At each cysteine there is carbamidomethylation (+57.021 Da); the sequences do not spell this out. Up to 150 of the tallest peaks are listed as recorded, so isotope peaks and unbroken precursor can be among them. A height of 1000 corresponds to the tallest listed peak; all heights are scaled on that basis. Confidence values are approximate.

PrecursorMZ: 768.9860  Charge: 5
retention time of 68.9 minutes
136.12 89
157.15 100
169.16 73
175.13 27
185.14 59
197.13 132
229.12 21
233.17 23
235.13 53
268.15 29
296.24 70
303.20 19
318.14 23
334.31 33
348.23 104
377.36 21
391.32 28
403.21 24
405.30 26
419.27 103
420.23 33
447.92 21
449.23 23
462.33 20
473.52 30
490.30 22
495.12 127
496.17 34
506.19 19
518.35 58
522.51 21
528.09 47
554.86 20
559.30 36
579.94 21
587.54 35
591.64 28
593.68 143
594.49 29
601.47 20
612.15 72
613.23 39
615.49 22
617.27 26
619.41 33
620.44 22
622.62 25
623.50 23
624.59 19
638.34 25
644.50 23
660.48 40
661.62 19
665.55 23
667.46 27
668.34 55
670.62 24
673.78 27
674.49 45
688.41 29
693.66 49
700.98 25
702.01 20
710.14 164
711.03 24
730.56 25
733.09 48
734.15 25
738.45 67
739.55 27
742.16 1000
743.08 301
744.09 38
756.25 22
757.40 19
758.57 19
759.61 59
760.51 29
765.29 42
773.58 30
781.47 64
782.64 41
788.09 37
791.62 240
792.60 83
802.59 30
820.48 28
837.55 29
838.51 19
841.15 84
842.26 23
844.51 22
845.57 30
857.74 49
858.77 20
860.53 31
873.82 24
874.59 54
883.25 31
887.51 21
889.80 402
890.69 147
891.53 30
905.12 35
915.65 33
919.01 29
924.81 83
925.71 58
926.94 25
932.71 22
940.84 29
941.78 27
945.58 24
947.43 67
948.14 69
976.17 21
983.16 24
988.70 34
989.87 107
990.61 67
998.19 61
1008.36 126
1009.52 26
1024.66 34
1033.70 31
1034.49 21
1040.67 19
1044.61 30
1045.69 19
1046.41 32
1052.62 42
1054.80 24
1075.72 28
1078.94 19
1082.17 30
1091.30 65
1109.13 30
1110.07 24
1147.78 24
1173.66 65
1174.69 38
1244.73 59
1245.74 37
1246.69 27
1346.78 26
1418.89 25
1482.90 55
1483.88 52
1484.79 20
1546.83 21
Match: AIYAVTSNPSTDTRDTAVEAPVVPYGLQSVAAM(ox)HHR
Posterior probability: 99%
Modified residues: oxidation on M33
Elemental formula: C166H262N48O55S
Calculated mass: 3839.8901 Da
Mass error: +0.9 ppm
Share of listed intensity explained: 35%
Cleavages seen: 15 of 35
Protein: Uncharacterized protein (TGME49_244470, S8GFE9)
Residues: 2431-2466
Taxon: Toxoplasma gondii
Measured neutral mass: 3839.894 Da
Peaks accounted for: y1 (175.13), y3 (449.23), y5 (667.46), y6 (738.45), y7 (837.55), y9 (1052.62), y13 (1482.90), y13(2+) (742.16), y14(2+) (791.62), y16(2+) (889.80), y18(2+) (989.87), b2 (185.14), b3 (348.23), b4 (419.27), b5 (518.35), b6 (619.41), a2 or y1-H2O (157.15), y15(2+) or y23(3+) (841.15), immonium Y (136.12), b4 isotope (420.23), y7 isotope (838.51), y13 isotope (1483.88)

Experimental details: The biological material was derived from Toxoplasma gondii. Isolated conoid preparation run on 12% Bis-Tris SDS-PAGE, lanes cut into three sections and pooled, in-gel trypsin digestion; 2 h gradient on C18 CSH nanocolumn, Orbitrap Eclipse OT-IT-HCD. Protease for the digest: trypsin. The peptides were measured on Orbitrap Eclipse. Fragment tolerance: 0.5 m/z.